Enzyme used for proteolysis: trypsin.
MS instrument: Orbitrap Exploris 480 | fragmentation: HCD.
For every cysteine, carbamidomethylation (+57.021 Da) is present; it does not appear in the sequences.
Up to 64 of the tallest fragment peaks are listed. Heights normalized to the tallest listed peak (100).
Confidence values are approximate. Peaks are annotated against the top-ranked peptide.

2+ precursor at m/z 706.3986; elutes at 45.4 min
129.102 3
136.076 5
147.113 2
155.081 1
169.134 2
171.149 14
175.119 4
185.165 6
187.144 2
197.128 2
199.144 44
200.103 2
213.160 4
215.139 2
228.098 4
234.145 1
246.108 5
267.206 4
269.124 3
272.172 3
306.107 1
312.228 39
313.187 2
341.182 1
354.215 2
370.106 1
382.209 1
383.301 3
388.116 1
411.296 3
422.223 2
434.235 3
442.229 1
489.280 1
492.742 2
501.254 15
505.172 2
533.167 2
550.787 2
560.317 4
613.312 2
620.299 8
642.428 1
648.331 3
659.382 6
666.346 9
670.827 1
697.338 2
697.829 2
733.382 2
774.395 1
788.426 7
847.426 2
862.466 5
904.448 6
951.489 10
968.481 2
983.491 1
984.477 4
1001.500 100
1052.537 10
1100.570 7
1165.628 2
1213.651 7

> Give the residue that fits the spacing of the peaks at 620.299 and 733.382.
The gap equals 113.083 and corresponds to leucine or isoleucine (L/I), which has a residue mass of 113.084.

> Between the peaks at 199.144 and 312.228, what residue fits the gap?
The gap is 113.084, which matches leucine or isoleucine (L/I), residue mass 113.084.

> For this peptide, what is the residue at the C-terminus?
Arginine, written R.

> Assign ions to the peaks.
175.119: y1+ +R, 434.235: y4+ +TSA, 620.299: y6+ +GE, 733.382: y7+ +I, 847.426: y8+ +N, 904.448: y9+ +G, 1001.500: y10+ +P, 501.254: y10++, 1100.570: y11+ +V, 550.787: y11++, 1213.651: y12+ +L, 199.144: b2+ +VV, 312.228: b3+ +L, 411.296: b4+ +V, 983.491: y10-H2O+, 984.477: y10-NH3+, 492.742: y10-NH3++, 171.149: a2+, 383.301: a4+, 155.081: int PG, 169.134: int VP-CO, 185.165: int VL-CO, 197.128: int VP, 213.160: int VL, 269.124: int PGN, 382.209: int PGNI

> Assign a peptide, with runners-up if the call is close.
{"VVLVPGNIGETSAR": "99%"}

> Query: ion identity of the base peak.
m/z 1001.500: y10+, the last 10 residues (PGNIGETSAR), charge 1+.

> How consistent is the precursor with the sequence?
Against the calculated m/z of 706.3988, the error is -0.3 ppm.